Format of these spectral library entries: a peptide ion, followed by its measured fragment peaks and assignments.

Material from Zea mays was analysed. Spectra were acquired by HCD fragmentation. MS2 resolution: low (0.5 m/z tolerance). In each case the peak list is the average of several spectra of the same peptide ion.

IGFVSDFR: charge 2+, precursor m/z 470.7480
{129.36, 0.14},
{130.09, 0.06},
{133.58, 0.03},
{136.10, 0.19},
{137.31, 0.15},
{138.24, 0.05},
{143.06, 0.11} a2,
{147.16, 0.07},
{155.08, 0.05},
{157.22, 0.04} y1-H2O,
{158.14, 0.06} y1-NH3,
{159.12, 0.09},
{169.23, 0.03},
{170.10, 0.04},
{171.08, 0.18} b2,
{172.09, 0.03},
{173.11, 0.03},
{175.15, 0.21} y1,
{176.14, 0.03},
{177.18, 0.06},
{185.07, 0.10},
{186.25, 0.03},
{187.15, 0.04},
{190.17, 0.03},
{197.20, 0.03},
{199.11, 0.04},
{205.09, 0.04},
{213.28, 0.06},
{219.17, 0.17},
{223.21, 0.06},
{225.25, 0.03},
{227.14, 0.03},
{228.12, 0.02},
{235.16, 0.03},
{242.17, 0.03},
{244.19, 0.03},
{245.15, 0.02},
{246.16, 0.03},
{247.15, 0.04},
{251.14, 0.03},
{257.23, 0.03},
{262.38, 0.02},
{271.24, 0.03},
{272.18, 0.04},
{273.22, 0.06},
{274.23, 0.03},
{283.17, 0.02},
{284.28, 0.07},
{285.10, 0.03},
{288.25, 0.03},
{304.31, 0.03},
{305.22, 0.08} y2-NH3,
{306.19, 0.03},
{318.29, 0.10} b3,
{322.23, 1.00} y2,
{323.19, 0.12},
{325.28, 0.03},
{329.24, 0.03},
{332.22, 0.04},
{336.42, 0.03},
{366.40, 0.03},
{372.20, 0.03},
{389.25, 0.04},
{391.37, 0.03},
{399.34, 0.03} b4-H2O,
{403.31, 0.03},
{417.28, 0.03} b4,
{420.34, 0.03},
{424.38, 0.03},
{425.36, 0.02},
{437.15, 0.05},
{461.40, 0.02},
{462.22, 0.03},
{495.48, 0.02},
{497.36, 0.03},
{507.39, 0.05},
{524.34, 0.38} y4,
{525.33, 0.05} y4 13C,
{529.48, 0.03},
{531.44, 0.04},
{536.40, 0.06},
{580.77, 0.03},
{581.47, 0.03},
{585.33, 0.03},
{589.47, 0.03},
{614.38, 0.05},
{623.43, 0.32} y5,
{624.45, 0.07} y5 13C,
{625.34, 0.04},
{670.61, 0.03},
{671.62, 0.03},
{673.43, 0.04},
{727.50, 0.03},
{753.56, 0.03},
{770.51, 0.22} y6,
{771.49, 0.05} y6 13C,
{810.45, 0.03} y7-NH3,
{827.47, 0.72} y7,
{828.45, 0.21} y7 13C,
{829.44, 0.03}
Confidence: near certain

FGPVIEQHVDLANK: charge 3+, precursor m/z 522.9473
{129.43, 1.00},
{130.34, 0.10},
{136.14, 0.22},
{137.19, 0.13},
{138.02, 0.12},
{147.09, 0.21} y1,
{155.06, 0.19},
{169.14, 0.55},
{170.24, 0.06},
{177.21, 0.16} a2,
{185.16, 0.49},
{186.20, 0.08},
{197.17, 0.27},
{201.22, 0.06},
{205.14, 0.13} b2,
{209.19, 0.05},
{213.20, 0.10},
{215.24, 0.06},
{226.18, 0.19},
{229.19, 0.07},
{243.20, 0.09} y2-H2O,
{244.16, 0.09} y2-NH3,
{251.14, 0.06},
{254.18, 0.14},
{261.16, 0.20} y2,
{262.14, 0.05},
{284.16, 0.06} b3-H2O,
{292.21, 0.07},
{310.23, 0.05},
{332.20, 0.13} y3,
{339.31, 0.08},
{352.53, 0.10},
{357.28, 0.05},
{367.28, 0.05},
{371.29, 0.05},
{373.27, 0.05} a4,
{395.23, 0.05},
{398.91, 0.12} y7^2,
{439.31, 0.05},
{442.31, 0.05},
{445.38, 0.24} y4,
{454.04, 0.22},
{455.13, 0.54} b8^2 or y12^3,
{459.86, 0.14},
{462.57, 0.08},
{463.28, 0.08},
{465.34, 0.05},
{474.44, 0.14},
{480.38, 0.06},
{508.34, 0.07},
{518.41, 0.22} y9-H2O^2,
{519.35, 0.05},
{527.40, 0.13} y9^2,
{538.70, 0.11},
{560.40, 0.25} y5,
{561.31, 0.07} y5 13C,
{567.42, 0.06},
{575.47, 0.09},
{584.07, 0.67} y10^2,
{585.03, 0.08},
{589.39, 0.05},
{607.39, 0.08},
{609.41, 0.06},
{617.47, 0.06},
{618.41, 0.05},
{633.61, 0.35} y11^2,
{650.44, 0.05},
{659.45, 0.22} y6,
{660.45, 0.07} y6 13C,
{677.75, 0.06},
{678.53, 0.05},
{682.11, 0.17} y12^2,
{688.46, 0.07},
{689.43, 0.08},
{704.48, 0.10},
{710.67, 0.15} y13^2,
{713.54, 0.05},
{722.45, 0.11},
{761.51, 0.05},
{793.61, 0.06},
{796.56, 0.25} y7,
{797.55, 0.09} y7 13C,
{803.62, 0.05},
{817.58, 0.06},
{833.55, 0.05},
{835.58, 0.05},
{850.51, 0.09},
{906.54, 0.09} y8-H2O,
{907.51, 0.13} y8-NH3,
{908.47, 0.06},
{918.46, 0.07},
{924.57, 0.09} y8,
{925.61, 0.06} y8 13C,
{947.65, 0.32},
{948.61, 0.45},
{949.60, 0.15},
{1053.62, 0.16} y9,
{1054.59, 0.10} y9 13C,
{1166.68, 0.10} y10,
{1167.76, 0.06} y10 13C
Confidence: near certain

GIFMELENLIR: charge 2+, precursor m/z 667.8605
{129.33, 0.04},
{130.17, 0.03},
{135.99, 0.15},
{137.18, 0.11},
{137.92, 0.06},
{143.05, 0.38} a2,
{143.94, 0.02},
{147.23, 0.02},
{157.11, 0.06},
{158.18, 0.05},
{171.10, 0.12} b2,
{173.16, 0.04},
{175.10, 0.24} y1,
{185.23, 0.03},
{197.13, 0.03},
{199.27, 0.02},
{200.27, 0.03},
{201.15, 0.03},
{203.10, 0.33},
{209.21, 0.02},
{215.10, 0.03},
{228.16, 0.03},
{229.27, 0.02},
{231.20, 0.02},
{233.14, 0.05},
{243.24, 0.03},
{244.10, 0.04},
{245.17, 0.03},
{251.11, 0.34},
{261.12, 0.12},
{262.11, 0.03},
{265.01, 0.05},
{271.29, 0.04},
{273.17, 0.11},
{279.15, 0.12},
{284.31, 0.03},
{288.25, 0.14} y2,
{293.16, 0.03},
{300.25, 0.03} b3-H2O,
{318.21, 0.26} b3,
{319.22, 0.03},
{338.22, 0.03},
{341.30, 0.02},
{356.20, 0.03},
{357.23, 0.07},
{367.35, 0.02},
{373.26, 0.02},
{374.21, 0.04},
{384.26, 0.03},
{386.25, 0.03},
{390.31, 0.02},
{401.36, 0.06} y3,
{402.39, 0.03},
{407.41, 0.03},
{408.24, 0.12},
{409.25, 0.02},
{431.38, 0.02},
{442.26, 0.02},
{447.38, 0.02},
{449.27, 0.02} b4,
{470.34, 0.04},
{476.37, 0.03},
{486.29, 0.02},
{498.48, 0.04},
{502.42, 0.03},
{509.36, 0.03},
{515.44, 0.31} y4,
{516.47, 0.03} y4 13C,
{517.39, 0.03},
{522.36, 0.03},
{533.43, 0.02},
{550.30, 0.03} a5,
{578.42, 0.03} b5,
{581.33, 0.03},
{582.29, 0.03},
{599.49, 0.03},
{626.40, 0.05} y5-H2O,
{627.43, 0.02},
{643.69, 0.02},
{644.50, 0.44} y5,
{645.45, 0.11} y5 13C,
{646.41, 0.03},
{659.15, 0.07},
{683.46, 0.03},
{740.59, 0.02},
{757.58, 0.69} y6,
{758.55, 0.16} y6 13C,
{762.31, 0.03},
{847.58, 0.02},
{868.58, 0.16} y7-H2O,
{869.57, 0.07},
{886.60, 1.00} y7,
{887.62, 0.26} y7 13C,
{913.24, 0.03},
{981.69, 0.04},
{1000.67, 0.03},
{1017.60, 0.61} y8,
{1018.60, 0.17} y8 13C,
{1164.68, 0.31} y9,
{1165.70, 0.11} y9 13C
Confidence: near certain

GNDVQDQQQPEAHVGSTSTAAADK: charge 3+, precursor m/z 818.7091
{129.26, 0.17},
{147.10, 0.10} y1,
{172.18, 0.14} b2,
{187.25, 0.19},
{215.16, 0.10},
{240.21, 0.09},
{244.18, 0.10} y2-H2O,
{257.19, 0.07},
{262.20, 0.09} y2,
{269.11, 0.07} b3-H2O,
{270.08, 0.13} b3-NH3,
{287.13, 0.59} b3,
{288.17, 0.09},
{323.18, 0.06},
{329.24, 0.06},
{333.29, 0.08} y3,
{340.29, 0.07},
{341.19, 0.16},
{355.21, 0.08},
{358.22, 0.12} a4,
{369.18, 0.09} b4-NH3,
{371.05, 0.07},
{372.18, 0.09},
{386.20, 0.13} b4,
{404.29, 0.11} y4,
{435.20, 0.07},
{466.35, 0.06},
{478.40, 0.09},
{483.29, 0.10},
{492.36, 0.06},
{500.30, 0.09},
{506.38, 0.06},
{531.15, 0.06},
{534.29, 0.08},
{572.62, 0.07},
{573.56, 0.08},
{576.41, 0.08} y6,
{594.27, 0.06},
{603.49, 0.06},
{608.56, 0.12} y13^2,
{611.66, 0.19},
{612.48, 0.12},
{627.22, 0.08},
{644.19, 0.10},
{645.04, 0.08},
{656.09, 0.21} b12^2,
{657.03, 0.09},
{663.52, 0.09} y7,
{674.77, 0.08},
{687.82, 0.06},
{699.74, 0.15},
{700.63, 0.14},
{703.16, 0.19},
{703.97, 0.07},
{712.70, 0.06},
{713.75, 0.07},
{714.77, 0.06},
{721.75, 1.00} y15^2,
{722.81, 0.97},
{723.58, 0.21},
{724.37, 0.06},
{762.44, 0.10},
{771.29, 0.08},
{772.32, 0.07},
{776.74, 0.32},
{777.53, 0.14},
{801.52, 0.09},
{802.57, 0.06},
{823.40, 0.07},
{824.55, 0.06},
{840.76, 0.25},
{841.51, 0.11},
{849.57, 0.06} y17^2,
{851.52, 0.07} y9,
{876.60, 0.07},
{905.27, 0.26},
{908.51, 0.36} y10,
{909.48, 0.17} y10 13C,
{913.72, 0.08} y18^2,
{954.53, 0.12},
{962.67, 0.08},
{971.17, 0.35} y19^2,
{971.98, 0.08},
{1007.63, 0.19} y11,
{1008.65, 0.10} y11 13C,
{1017.82, 0.09},
{1026.44, 0.19},
{1027.25, 0.17},
{1035.26, 0.18} y20^2,
{1036.11, 0.06},
{1084.74, 0.06} y21^2,
{1135.71, 0.06},
{1144.61, 0.17} y12,
{1145.60, 0.07},
{1215.58, 0.06} y13,
{1222.60, 0.07} b11-NH3,
{1318.66, 0.16},
{1319.72, 0.12},
{1441.72, 0.29} y15,
{1442.79, 0.17} y15 13C
Confidence: near certain

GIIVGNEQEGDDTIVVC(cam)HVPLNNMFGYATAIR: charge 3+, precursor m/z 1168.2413
{129.36, 0.08},
{136.03, 0.06},
{143.12, 0.15} a2,
{159.09, 0.09},
{171.11, 0.14} b2,
{172.04, 0.05},
{175.32, 0.11} y1,
{183.20, 0.07},
{185.24, 0.12},
{213.19, 0.07},
{227.09, 0.05},
{228.18, 0.06},
{237.21, 0.05},
{239.26, 0.08},
{240.17, 0.07},
{270.28, 0.08} y2-H2O,
{284.28, 0.39} b3,
{285.16, 0.08},
{288.17, 0.05} y2,
{298.25, 0.09},
{299.27, 0.07},
{301.24, 0.08},
{325.31, 0.06},
{327.25, 0.06},
{341.24, 0.07},
{355.30, 0.08},
{359.36, 0.05} y3,
{372.20, 0.05},
{383.25, 0.07} b4,
{395.31, 0.05},
{397.24, 0.15},
{400.25, 0.05},
{412.31, 0.06},
{438.31, 0.06},
{440.33, 0.06} b5,
{460.42, 0.06} y4,
{468.37, 0.06},
{496.29, 0.09},
{497.29, 0.07},
{509.38, 0.05},
{531.37, 0.06} y5,
{537.49, 0.06} b6-NH3,
{541.36, 0.05},
{595.46, 0.07},
{596.42, 0.05},
{734.69, 0.06},
{735.59, 0.05},
{751.52, 0.10} y7,
{752.45, 0.06} y7 13C,
{761.69, 0.05},
{898.62, 0.10} y8,
{899.59, 0.08},
{924.67, 0.06},
{955.41, 0.07},
{982.65, 0.06},
{1029.60, 0.06} y9,
{1030.74, 0.05},
{1032.16, 0.07},
{1096.67, 0.05},
{1139.05, 0.08},
{1139.92, 0.06},
{1141.53, 0.06},
{1143.65, 0.06} y10,
{1144.70, 0.07},
{1159.73, 0.06},
{1188.19, 0.05},
{1196.89, 0.12},
{1197.69, 0.07},
{1254.54, 0.06},
{1257.72, 0.06} y11,
{1258.74, 0.06} y11 13C,
{1283.00, 0.23},
{1283.73, 0.06},
{1338.00, 0.07},
{1338.89, 0.06},
{1347.11, 0.09} y24^2,
{1347.86, 0.11},
{1402.05, 0.05},
{1402.96, 0.18},
{1411.12, 0.08},
{1450.86, 0.08} y13-NH3,
{1451.88, 0.05} y13-NH3 13C,
{1467.87, 0.92} y13,
{1468.88, 1.00} y13 13C,
{1469.85, 0.49},
{1470.83, 0.13},
{1475.97, 0.06},
{1533.64, 0.06},
{1552.93, 0.10},
{1561.16, 0.15} y28^2,
{1562.06, 0.23},
{1566.92, 0.11} y14,
{1567.93, 0.12} y14 13C,
{1568.89, 0.07},
{1611.51, 0.08},
{1654.85, 0.05},
{1704.01, 0.06} y15,
{1704.98, 0.08},
{1864.89, 0.10},
{1963.88, 0.05}
Confidence: near certain